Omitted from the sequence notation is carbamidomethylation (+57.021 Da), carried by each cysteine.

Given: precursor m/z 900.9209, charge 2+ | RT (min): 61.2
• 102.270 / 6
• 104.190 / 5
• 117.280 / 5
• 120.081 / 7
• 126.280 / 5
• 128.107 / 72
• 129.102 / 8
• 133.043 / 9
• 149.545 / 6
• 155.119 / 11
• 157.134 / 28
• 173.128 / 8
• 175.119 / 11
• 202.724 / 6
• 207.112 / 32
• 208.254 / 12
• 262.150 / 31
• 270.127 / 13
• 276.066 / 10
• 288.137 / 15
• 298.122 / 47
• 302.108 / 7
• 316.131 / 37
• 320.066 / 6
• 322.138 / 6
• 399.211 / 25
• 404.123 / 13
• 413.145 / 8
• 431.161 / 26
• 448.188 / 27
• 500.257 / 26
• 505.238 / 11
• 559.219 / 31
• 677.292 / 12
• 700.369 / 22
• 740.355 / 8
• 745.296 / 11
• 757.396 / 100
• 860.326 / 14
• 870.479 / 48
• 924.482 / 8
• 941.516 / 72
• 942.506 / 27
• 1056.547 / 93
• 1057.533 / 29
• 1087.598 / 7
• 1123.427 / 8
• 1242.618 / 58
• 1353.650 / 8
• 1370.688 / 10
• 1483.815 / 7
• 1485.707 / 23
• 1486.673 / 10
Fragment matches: 175.119: y1 +R; 262.150: y2 +S; 399.211: y3 +H; 500.257: y4 +T; 700.369: y6 +SL; 757.396: y7 +G; 870.479: y8 +L; 941.516: y9 +A; 1056.547: y10 +D; 1242.618: y11 +W; 1370.688: y12 +Q; 1485.707: y13 +D; 316.131: b2 +(ac)-IC; 431.161: b3 +D; 559.219: b4 +Q; 745.296: b5 +W; 860.326: b6 +D; 924.482: y9-NH3; 1353.650: y12-NH3; 298.122: b2-H2O; 413.145: b3-H2O; 128.107: a1; 288.137: a2; 276.066: internal-CD; 404.123: internal-CDQ; 133.043: imm C(cam)
ID: (ac)-ICDQWDALGSLTHSR, 85%
PTMs: acetylation on the N-terminus
Monoisotopic mass: 1799.8261 Da
Mass error: +0.6 ppm
Matched intensity: 72%
Backbone bonds with an ion: 12 of 14
Protein match: Alpha-actinin-4 (ACTN4, O43707)
Species: Homo sapiens

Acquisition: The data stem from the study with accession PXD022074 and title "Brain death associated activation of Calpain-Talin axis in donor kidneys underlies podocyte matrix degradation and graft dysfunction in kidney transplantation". The biological material was derived from Homo sapiens. Recorded for this sample: run type: fraction series; material: kidney cortex biopsy, pooled; fraction: gel slice 08. Proteolysis was carried out with trypsin. The mass spectrometer used for acquisition was Q Exactive HF.